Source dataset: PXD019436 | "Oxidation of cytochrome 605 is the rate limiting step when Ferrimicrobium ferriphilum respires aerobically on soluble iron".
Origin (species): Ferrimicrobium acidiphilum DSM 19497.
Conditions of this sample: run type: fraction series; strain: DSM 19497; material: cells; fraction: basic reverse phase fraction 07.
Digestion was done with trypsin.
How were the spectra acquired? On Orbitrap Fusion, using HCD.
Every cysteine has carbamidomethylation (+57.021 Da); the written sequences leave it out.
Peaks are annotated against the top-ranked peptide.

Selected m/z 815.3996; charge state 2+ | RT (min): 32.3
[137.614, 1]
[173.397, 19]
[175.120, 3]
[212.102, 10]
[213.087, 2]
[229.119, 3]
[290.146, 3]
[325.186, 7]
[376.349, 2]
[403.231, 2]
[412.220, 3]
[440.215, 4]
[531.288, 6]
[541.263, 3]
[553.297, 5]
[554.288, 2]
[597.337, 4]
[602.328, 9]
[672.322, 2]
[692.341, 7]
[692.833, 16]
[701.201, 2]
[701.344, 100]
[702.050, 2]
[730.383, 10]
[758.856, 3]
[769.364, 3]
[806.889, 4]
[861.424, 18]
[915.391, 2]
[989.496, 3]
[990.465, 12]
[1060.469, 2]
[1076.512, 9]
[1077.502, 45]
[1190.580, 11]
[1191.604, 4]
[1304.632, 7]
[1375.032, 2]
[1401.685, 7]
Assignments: 175.120 y1; 212.102 int(PN); 213.087 int(DP); 229.119 b2; 290.146 y2; 325.186 int(PNL); 403.231 y3; 412.220 a4; 440.215 b4; 531.288 y4; 541.263 int(PNLSQ[Deamidated]); 553.297 b5; 602.328 y5; 692.341 y12-18(2+); 692.833 y12-17(2+); 701.344 y12(2+); 730.383 y6; 758.856 y13(2+); 769.364 b7; 806.889 precursor-17(2+); 861.424 y7; 990.465 y8; 1060.469 y9-17; 1077.502 y9; 1190.580 y10; 1304.632 y11; 1401.685 y12
Sequence: IDPNLSQ[Deamidated]MQAQIDR
Conf.: very strong
Mods: deamidation on Q7; Precursor mass error: +1.1 ppm; Matched intensity: 84%; Cleavages seen: 13 of 13; Source protein: SPBc2 prophage-derived glycosyltransferase SunS (sunS1, A0A0D8FWE2); Taxon: Ferrimicrobium acidiphilum; Order not shown by the fragments: none